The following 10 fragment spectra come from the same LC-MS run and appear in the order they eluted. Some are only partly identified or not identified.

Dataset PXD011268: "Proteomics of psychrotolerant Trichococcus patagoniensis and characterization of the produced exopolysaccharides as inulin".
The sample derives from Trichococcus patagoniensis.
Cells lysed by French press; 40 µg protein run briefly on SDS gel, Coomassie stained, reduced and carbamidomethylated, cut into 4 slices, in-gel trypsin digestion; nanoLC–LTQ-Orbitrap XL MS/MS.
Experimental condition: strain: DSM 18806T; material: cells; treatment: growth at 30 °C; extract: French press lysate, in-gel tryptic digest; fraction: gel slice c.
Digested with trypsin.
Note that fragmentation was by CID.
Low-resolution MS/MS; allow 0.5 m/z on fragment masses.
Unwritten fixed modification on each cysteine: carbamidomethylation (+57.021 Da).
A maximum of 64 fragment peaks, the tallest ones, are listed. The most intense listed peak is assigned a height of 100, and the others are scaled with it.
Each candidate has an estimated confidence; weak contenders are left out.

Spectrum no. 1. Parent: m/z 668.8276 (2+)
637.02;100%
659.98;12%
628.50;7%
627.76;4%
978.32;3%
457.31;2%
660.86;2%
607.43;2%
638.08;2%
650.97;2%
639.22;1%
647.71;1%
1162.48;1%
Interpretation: RPGSM(+15.99)GAASFPSR
Estimated probability: 0.60
Close rivals: something unlisted (0.40)
Annotated peaks: 659.98 precursor-H2O++, 978.32 b10

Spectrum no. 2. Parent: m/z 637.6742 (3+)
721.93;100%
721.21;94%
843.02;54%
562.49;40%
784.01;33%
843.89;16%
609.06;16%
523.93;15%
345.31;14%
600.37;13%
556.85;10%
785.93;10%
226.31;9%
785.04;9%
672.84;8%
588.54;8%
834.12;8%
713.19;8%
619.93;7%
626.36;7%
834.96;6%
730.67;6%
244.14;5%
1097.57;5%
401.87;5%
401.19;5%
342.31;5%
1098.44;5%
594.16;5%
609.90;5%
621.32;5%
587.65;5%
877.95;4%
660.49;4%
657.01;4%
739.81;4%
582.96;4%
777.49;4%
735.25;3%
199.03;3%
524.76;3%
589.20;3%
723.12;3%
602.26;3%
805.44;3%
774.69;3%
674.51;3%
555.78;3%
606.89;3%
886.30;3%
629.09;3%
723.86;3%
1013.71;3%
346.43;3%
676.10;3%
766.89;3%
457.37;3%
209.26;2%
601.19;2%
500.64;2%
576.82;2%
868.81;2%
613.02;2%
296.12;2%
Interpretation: LIDKPNGGVSEARNDGLR
Estimated probability: 0.99
Close rivals: none
Calculated mass: 1909.9970 Da
Order not shown by the fragments: N6-E11, A12-D15, G16-R18
Annotated peaks: 209.26 b2-H2O, 342.31 b3, 345.31 y3, 523.93 y15+++, 555.78 b11++, 562.49 y16+++, 600.37 y17+++, 672.84 y13++, 721.21 y14++, 784.01 b15++, 843.02 y16++

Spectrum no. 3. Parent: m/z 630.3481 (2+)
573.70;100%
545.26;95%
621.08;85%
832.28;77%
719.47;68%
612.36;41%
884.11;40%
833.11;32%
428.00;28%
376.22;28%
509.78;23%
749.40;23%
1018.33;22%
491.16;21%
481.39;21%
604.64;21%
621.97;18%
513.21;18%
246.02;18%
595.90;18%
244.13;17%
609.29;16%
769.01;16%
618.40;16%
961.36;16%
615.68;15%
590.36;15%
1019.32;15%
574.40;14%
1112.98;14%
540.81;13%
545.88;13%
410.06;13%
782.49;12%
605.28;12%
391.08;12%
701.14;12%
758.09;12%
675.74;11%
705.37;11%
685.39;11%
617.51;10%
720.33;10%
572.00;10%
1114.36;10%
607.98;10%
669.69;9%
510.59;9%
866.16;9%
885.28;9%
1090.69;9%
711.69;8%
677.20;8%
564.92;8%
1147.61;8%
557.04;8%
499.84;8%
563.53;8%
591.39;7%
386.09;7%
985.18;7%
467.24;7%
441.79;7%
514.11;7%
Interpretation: IGAGEIEVDTKK
Estimated probability: 0.99
Close rivals: none
Calculated mass: 1258.6769 Da
Order not shown by the fragments: none
Annotated peaks: 376.22 y3, 410.06 b5-H2O, 428.00 b5, 491.16 y4, 509.78 y9++, 545.26 y10++, 557.04 b11++, 573.70 y11++, 590.36 y5, 591.39 y5 M+1, 621.08 precursor-H2O++, 719.47 y6, 720.33 y6 M+1, 832.28 y7, 833.11 y7 M+1, 866.16 b9-H2O, 884.11 b9, 885.28 b9 M+1, 961.36 y8, 985.18 b10, 1018.33 y9, 1019.32 y9 M+1

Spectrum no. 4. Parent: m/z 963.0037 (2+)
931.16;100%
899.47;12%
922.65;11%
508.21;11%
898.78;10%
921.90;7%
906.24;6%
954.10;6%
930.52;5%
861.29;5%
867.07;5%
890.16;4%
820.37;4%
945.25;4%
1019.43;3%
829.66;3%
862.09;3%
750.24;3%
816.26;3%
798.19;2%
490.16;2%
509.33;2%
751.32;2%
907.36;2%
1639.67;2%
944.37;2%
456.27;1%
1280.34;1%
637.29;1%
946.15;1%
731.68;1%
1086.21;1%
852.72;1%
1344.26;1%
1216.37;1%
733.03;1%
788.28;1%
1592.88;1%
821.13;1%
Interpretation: SRLVSM(+15.99)TDM(+15.99)LNKALEGK
Estimated probability: 0.90
Close rivals: none
Calculated mass: 1923.9758 Da
Order not shown by the fragments: S1-D8, M9-L14, E15-G16
Annotated peaks: 890.16 b16++, 906.24 b8, 907.36 b8 M+1, 954.10 precursor-H2O++, 1019.43 y9, 1592.88 b14

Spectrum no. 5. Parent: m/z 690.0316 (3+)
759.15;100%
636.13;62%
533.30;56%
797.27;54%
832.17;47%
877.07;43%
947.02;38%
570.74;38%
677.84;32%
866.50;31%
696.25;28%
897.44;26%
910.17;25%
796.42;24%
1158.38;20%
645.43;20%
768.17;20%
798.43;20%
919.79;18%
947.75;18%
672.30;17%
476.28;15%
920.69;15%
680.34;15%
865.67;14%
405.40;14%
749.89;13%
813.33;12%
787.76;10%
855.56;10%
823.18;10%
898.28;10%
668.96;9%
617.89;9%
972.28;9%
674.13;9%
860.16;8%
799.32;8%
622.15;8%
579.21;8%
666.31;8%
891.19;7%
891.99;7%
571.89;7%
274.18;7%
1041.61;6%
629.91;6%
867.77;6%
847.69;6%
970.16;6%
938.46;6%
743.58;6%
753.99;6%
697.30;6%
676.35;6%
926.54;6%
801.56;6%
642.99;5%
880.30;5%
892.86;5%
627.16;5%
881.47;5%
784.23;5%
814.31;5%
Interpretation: AAITKEGSDVSVITYGAMVR
Estimated probability: 0.90
Close rivals: none
Calculated mass: 2067.0670 Da
Order not shown by the fragments: A1-V10, S11-V12
Annotated peaks: 274.18 y2, 476.28 y4, 533.30 y5, 570.74 b12-H2O++, 636.13 b13++, 677.84 b14-H2O++, 696.25 y6, 697.30 y6 M+1, 768.17 b15++, 787.76 b16-H2O++, 797.27 y7, 798.43 y7 M+1, 832.17 b17++, 910.17 y8, 938.46 b19-H2O++, 947.75 b19++, 972.28 b10, 1158.38 b12

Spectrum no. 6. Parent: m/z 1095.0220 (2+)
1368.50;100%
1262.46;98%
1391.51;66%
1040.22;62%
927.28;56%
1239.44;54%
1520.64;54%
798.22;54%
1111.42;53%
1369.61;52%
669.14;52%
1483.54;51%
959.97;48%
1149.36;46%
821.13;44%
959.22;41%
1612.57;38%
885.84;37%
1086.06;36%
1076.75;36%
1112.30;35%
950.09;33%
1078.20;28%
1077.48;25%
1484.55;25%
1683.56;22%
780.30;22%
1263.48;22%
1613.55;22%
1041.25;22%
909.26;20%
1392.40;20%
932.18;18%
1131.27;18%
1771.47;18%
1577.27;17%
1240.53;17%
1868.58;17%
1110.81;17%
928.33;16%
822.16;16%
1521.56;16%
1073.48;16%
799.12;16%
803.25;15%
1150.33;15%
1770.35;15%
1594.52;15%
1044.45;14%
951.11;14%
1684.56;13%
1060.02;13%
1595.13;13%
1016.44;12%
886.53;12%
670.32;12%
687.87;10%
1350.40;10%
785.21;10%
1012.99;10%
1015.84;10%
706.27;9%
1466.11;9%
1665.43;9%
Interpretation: TGIFSAEDEKALEEGSGFSSK
Estimated probability: 0.99
Close rivals: none
Calculated mass: 2188.0172 Da
Order not shown by the fragments: G15-F18, S19-K21
Annotated peaks: 669.14 y7, 670.32 y7 M+1, 706.27 b7, 798.22 y8, 799.12 y8 M+1, 803.25 b8-H2O, 821.13 b8, 822.16 b8 M+1, 885.84 y17++, 909.26 y9-H2O, 927.28 y9, 928.33 y9 M+1, 932.18 b9-H2O, 959.22 y18++, 1015.84 y19++, 1040.22 y10, 1041.25 y10 M+1, 1044.45 y20++, 1086.06 precursor-H2O++, 1111.42 y11, 1112.30 y11 M+1, 1149.36 b11, 1150.33 b11 M+1, 1239.44 y12, 1240.53 y12 M+1, 1262.46 b12, 1263.48 b12 M+1, 1368.50 y13, 1369.61 y13 M+1, 1391.51 b13, 1392.40 b13 M+1, 1483.54 y14, 1484.55 y14 M+1, 1520.64 b14, 1521.56 b14 M+1, 1594.52 y15-H2O, 1612.57 y15, 1613.55 y15 M+1, 1683.56 y16, 1684.56 y16 M+1, 1868.58 b18

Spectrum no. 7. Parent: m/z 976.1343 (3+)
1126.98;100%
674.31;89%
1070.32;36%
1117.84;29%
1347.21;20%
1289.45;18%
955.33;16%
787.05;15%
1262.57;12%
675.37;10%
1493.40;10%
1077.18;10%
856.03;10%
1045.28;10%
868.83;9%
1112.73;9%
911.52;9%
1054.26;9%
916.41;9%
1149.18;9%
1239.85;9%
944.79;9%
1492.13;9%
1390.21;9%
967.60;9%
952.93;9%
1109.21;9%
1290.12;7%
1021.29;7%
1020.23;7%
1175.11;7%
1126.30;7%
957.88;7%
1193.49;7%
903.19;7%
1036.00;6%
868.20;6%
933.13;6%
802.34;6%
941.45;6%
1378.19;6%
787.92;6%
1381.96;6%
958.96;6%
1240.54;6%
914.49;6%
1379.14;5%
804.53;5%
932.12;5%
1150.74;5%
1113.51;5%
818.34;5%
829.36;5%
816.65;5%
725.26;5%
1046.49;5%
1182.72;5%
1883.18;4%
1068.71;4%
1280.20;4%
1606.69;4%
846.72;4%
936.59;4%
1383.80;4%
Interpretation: LQKEEDIVVESYDGEFEEIPEVDSK
Estimated probability: 0.99
Close rivals: none
Calculated mass: 2925.3655 Da
Order not shown by the fragments: L1-I7, E10-Y12, D13-F16, P20-E21
Annotated peaks: 674.31 y6, 675.37 y6 M+1, 725.26 b6-H2O, 787.05 y7, 787.92 y7 M+1, 856.03 b7, 916.41 y8, 936.59 y16++, 941.45 b16++, 955.33 b8, 1036.00 y18++, 1045.28 y9, 1054.26 b9, 1070.32 b18++, 1117.84 b19-H2O++, 1126.98 b19++, 1239.85 b21++, 1289.45 b22++, 1347.21 b23++, 1390.21 b24++, 1493.40 y13

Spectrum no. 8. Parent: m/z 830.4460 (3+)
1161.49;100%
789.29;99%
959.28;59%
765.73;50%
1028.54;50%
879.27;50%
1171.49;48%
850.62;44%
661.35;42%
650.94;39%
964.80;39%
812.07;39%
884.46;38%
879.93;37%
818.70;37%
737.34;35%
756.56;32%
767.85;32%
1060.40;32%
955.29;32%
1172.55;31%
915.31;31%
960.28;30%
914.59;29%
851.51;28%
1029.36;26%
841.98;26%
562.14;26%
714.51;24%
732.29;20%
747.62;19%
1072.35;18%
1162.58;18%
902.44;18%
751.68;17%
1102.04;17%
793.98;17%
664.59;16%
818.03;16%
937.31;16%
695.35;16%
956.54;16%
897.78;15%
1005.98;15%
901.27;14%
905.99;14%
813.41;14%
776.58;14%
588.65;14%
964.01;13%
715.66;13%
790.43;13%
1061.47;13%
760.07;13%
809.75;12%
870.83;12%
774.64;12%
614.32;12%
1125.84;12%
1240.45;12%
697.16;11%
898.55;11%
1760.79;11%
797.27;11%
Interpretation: APLDKVALFGCGVTTGLGAVENTAK
Estimated probability: 0.99
Close rivals: none
Calculated mass: 2488.2996 Da
Order not shown by the fragments: A1-P2, L3-A7, L8-F9, G10-V13, E21-K25
Annotated peaks: 562.14 y5, 661.35 y6, 664.59 b13++, 695.35 b7, 732.29 y7, 765.73 b15++, 767.85 y16++, 774.64 y23+++, 789.29 y8, 790.43 y8 M+1, 850.62 b17++, 879.27 b18++, 897.78 y18++, 902.44 y9, 905.99 b19-H2O++, 915.31 b19++, 937.31 b9-H2O, 959.28 y10, 960.28 y10 M+1, 964.80 b20++, 1060.40 y11, 1061.47 y11 M+1, 1161.49 y12, 1162.58 y12 M+1

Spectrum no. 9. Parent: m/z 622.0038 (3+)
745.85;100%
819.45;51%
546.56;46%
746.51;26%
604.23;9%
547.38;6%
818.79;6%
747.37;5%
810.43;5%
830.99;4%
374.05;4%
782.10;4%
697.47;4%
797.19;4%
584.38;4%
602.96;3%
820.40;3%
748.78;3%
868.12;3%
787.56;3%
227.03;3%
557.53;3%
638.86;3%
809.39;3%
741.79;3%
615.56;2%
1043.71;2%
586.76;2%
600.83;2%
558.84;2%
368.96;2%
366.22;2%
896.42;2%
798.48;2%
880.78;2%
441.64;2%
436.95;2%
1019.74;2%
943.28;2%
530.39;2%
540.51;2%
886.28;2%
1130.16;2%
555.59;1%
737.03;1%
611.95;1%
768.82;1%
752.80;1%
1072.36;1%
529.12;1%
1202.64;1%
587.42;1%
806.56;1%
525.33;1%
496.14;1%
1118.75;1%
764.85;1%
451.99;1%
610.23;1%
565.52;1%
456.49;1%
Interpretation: LLM(+15.99)PEFPVEKFVEAAK
Estimated probability: 0.90
Close rivals: none
Calculated mass: 1862.9852 Da
Order not shown by the fragments: E5-K10, F11-K16
Annotated peaks: 227.03 b2, 374.05 b3, 546.56 y14+++, 584.38 y15+++, 600.83 b10++, 697.47 y12++, 745.85 y13++, 810.43 y14-H2O++, 819.45 y14++

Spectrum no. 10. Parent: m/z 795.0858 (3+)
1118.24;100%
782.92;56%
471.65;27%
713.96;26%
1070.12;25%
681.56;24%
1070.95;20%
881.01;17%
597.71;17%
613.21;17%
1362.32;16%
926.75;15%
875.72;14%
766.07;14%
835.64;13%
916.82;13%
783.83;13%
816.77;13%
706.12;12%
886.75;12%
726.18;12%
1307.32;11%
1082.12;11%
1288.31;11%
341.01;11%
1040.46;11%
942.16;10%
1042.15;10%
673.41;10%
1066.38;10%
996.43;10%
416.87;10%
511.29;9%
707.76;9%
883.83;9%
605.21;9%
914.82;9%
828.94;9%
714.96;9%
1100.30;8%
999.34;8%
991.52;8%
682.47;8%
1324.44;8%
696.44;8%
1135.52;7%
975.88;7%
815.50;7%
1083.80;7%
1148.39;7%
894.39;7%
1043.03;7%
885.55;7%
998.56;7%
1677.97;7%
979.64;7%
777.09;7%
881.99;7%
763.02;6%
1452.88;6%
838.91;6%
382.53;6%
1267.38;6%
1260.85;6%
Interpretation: ALALLTISDHILTGEETTAEER
Estimated probability: 0.90
Close rivals: none
Calculated mass: 2382.2278 Da
Order not shown by the fragments: A1-L2, A3-I7, S8-T13, G14-E16, T18-A19, E21-R22
Annotated peaks: 511.29 y9++, 605.21 y5, 696.44 b7, 706.12 y6, 835.64 y7 or y15-H2O++, 881.01 b17-H2O++, 975.88 b19++, 1040.46 b20++, 1100.30 y20++, 1677.97 b16